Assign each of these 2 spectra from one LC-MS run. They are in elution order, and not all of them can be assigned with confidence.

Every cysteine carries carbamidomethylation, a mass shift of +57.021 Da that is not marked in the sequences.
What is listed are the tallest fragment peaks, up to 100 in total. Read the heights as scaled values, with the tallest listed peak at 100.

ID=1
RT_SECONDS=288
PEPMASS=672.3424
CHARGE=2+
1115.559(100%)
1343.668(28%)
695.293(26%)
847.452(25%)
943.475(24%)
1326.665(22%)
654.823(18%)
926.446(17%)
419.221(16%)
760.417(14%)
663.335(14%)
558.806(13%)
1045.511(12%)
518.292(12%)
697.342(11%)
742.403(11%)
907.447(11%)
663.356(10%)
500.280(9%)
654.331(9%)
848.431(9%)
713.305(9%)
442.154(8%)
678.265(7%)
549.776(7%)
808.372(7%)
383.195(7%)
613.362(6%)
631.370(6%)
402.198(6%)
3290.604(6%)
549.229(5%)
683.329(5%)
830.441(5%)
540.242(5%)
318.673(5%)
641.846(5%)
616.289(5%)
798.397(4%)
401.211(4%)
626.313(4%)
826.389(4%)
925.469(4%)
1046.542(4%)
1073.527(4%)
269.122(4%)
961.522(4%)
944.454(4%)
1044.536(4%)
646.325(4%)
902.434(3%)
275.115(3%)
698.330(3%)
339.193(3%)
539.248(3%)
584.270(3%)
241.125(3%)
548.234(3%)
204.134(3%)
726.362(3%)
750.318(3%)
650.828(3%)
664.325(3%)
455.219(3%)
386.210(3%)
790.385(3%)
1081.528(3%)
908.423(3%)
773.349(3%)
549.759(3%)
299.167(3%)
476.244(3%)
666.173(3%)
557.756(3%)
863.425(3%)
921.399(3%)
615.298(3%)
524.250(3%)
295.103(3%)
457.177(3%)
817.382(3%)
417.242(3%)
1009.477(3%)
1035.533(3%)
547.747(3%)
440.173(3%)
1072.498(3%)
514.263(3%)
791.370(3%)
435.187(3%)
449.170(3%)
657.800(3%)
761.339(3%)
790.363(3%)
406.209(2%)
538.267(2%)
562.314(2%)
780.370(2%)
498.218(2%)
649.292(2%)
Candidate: EVATNS[Dehydrated]ELVQSGK
Certainty: less likely, 35%
Lower-ranked matches: EVAT[Dehydrated]NSELVQSGK, less likely, 20%; none of these, about even, 45%
Peaks accounted for (top candidate):
y2	204.13
y4	419.22
y5	518.29
y6	631.37
y7	760.42
y9	943.48
y10	1044.54
y11	1115.56
b4	401.21
b6	584.27
b7	713.31
b8	826.39
b9	925.47
y4-17	402.20
y5-18	500.28
y6-18	613.36
y7-18	742.40
y9-17	926.45
y10-17(2+)	514.26
y11-17(2+)	549.78
b4-18	383.20
b5-17	498.22
b7-18	695.29
b8-18	808.37
b9-18	907.45
b9-17	908.42
a8	798.40
p-18(2+)	663.34
p	1343.67

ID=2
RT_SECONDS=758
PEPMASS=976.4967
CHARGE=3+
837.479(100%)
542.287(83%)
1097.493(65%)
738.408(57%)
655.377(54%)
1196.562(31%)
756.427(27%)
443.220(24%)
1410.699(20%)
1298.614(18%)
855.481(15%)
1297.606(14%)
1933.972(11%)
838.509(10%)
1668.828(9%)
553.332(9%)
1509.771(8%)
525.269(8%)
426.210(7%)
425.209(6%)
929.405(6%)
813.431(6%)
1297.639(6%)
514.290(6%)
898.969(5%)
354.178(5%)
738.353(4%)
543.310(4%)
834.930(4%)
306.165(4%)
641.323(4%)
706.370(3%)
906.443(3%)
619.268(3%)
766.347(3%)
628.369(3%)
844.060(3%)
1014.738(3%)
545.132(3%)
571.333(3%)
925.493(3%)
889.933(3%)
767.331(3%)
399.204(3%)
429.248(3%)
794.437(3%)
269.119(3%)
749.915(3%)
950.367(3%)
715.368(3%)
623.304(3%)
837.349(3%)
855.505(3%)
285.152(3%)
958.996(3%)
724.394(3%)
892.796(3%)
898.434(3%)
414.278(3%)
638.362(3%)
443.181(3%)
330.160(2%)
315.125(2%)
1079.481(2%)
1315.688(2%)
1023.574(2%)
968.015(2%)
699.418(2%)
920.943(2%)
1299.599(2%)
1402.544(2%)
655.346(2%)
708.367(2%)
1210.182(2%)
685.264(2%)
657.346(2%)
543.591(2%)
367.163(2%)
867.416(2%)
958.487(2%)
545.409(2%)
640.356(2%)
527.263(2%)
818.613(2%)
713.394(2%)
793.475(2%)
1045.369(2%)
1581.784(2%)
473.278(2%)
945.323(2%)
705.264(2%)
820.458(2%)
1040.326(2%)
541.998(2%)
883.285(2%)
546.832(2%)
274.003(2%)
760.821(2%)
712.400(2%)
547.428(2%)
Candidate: EIAEAYLGGKVQSAVITVPAYFNDSQR with an M+1 precursor
Certainty: about even, 55%
Lower-ranked matches: EIAEAYLGGKVQ[Deamidated]SAVITVPAYFNDSQR, less likely, 15%; none of these, less likely, 30%
Peaks accounted for (top candidate):
y5	619.27
y6	766.35
y7	929.41
y9	1097.49
y10	1196.56
y11	1297.61
y12	1410.70
y13	1509.77
y16(2+)	898.43
b4	443.22
y9-18	1079.48
y16-17(2+)	889.93
b4-18	425.21
y11 iso1	1298.61

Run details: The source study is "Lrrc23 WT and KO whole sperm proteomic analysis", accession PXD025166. The specimen is from Mus musculus. Conditions of this sample: material: sperm; genotype: Lrrc23 knockout; extract: urea lysate, trypsin digest. Enzyme: trypsin. Instrument = timsTOF Pro.